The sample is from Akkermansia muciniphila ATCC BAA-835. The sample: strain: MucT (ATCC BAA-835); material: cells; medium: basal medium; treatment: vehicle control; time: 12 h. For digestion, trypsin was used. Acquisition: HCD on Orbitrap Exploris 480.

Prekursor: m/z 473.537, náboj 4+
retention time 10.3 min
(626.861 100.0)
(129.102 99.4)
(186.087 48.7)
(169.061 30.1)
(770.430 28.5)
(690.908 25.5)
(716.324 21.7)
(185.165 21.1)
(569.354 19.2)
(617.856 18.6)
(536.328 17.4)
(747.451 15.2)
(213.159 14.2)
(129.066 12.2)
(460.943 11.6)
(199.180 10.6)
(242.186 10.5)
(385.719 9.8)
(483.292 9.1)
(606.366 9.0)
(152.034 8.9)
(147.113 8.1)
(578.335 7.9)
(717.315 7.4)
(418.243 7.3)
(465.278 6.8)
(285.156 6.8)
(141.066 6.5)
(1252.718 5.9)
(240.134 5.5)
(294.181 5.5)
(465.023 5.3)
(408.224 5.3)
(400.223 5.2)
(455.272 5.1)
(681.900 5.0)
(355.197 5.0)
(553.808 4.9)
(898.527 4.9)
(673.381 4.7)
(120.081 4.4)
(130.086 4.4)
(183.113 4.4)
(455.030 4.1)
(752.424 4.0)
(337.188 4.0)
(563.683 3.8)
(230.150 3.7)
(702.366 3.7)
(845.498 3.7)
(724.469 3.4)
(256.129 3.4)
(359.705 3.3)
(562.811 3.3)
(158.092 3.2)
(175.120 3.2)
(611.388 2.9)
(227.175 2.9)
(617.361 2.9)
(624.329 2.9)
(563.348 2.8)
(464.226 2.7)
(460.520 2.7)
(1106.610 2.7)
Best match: GQVIIKPGTVKPHKNFK (confident, 99%)
Molecular formula: C88H147N25O21
Theoretical neutral mass: 1890.1203 Da
Explained intensity: 76%
Bonds covered: 12 of 16
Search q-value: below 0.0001
From protein: Elongation factor Tu (tuf, B2UQY9)
Residues: 290-306
Order not shown by the fragments: G1-Q2, G8-V10, H13-K14
Annotation: 120.081 immonium F; 129.102 y1-H2O; 130.086 y1-NH3; 147.113 y1; 158.092 a2; 169.061 b2-NH3; 185.165 internal VI-CO; 186.087 b2; 199.180 internal II-CO; 213.159 internal VI; 227.175 internal II; 242.186 internal IK; 256.129 internal PGT; 285.156 b3; 294.181 y2; 355.197 internal PGTV; 385.719 y6 2+; 408.224 y3; 418.243 y11 3+; 460.943 y12 3+; 483.292 internal PGTVK; 569.354 y15 3+; 578.335 y10 2+; 617.856 y11-H2O 2+; 624.329 internal PHKNF; 626.861 y11 2+; 673.381 y5; 681.900 y12-H2O 2+; 690.908 y12 2+; 747.451 y13 2+; 770.430 y6; 898.527 y7; 1252.718 y11